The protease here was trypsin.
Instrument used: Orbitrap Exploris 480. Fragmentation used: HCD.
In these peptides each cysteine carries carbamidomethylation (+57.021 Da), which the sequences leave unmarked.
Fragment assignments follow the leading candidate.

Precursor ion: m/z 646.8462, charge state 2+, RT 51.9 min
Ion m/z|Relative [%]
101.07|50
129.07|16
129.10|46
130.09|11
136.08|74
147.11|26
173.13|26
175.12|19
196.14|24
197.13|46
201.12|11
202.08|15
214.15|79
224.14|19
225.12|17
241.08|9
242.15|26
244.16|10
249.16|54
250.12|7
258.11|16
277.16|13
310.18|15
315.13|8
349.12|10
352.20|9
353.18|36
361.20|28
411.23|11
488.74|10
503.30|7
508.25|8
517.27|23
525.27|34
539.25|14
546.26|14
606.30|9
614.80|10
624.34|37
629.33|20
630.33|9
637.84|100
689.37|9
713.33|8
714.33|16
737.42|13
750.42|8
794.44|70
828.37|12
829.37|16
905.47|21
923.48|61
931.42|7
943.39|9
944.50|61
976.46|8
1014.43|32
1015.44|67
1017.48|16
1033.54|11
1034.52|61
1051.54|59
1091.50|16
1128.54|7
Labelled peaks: 147.11 (y1); 310.18 (y2); 525.27 (y4); 624.34 (y5); 737.42 (y6); 794.44 (y7); 923.48 (y8); 1051.54 (y9); 242.15 (b2); 129.10 (y1-H2O); 130.09 (y1-NH3); 905.47 (y8-H2O); 1033.54 (y9-H2O); 1034.52 (y9-NH3); 517.27 (y9-H2O++); 224.14 (b2-H2O); 225.12 (b2-NH3); 352.20 (b3-H2O); 353.18 (b3-NH3); 539.25 (b5-NH3); 750.42 (b7-H2O); 101.07 (a1); 214.15 (a2); 637.84 (precursor-H2O++); 258.11 (internal-QE); 315.13 (internal-QEG); 136.08 (imm. Y)
Best match: QIQEGLVNTYK
How sure: 0.99
Modified residues: none
Formula: C57H93N15O19
Intensity explained: 59%
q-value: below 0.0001
Observed mass: 1291.678 Da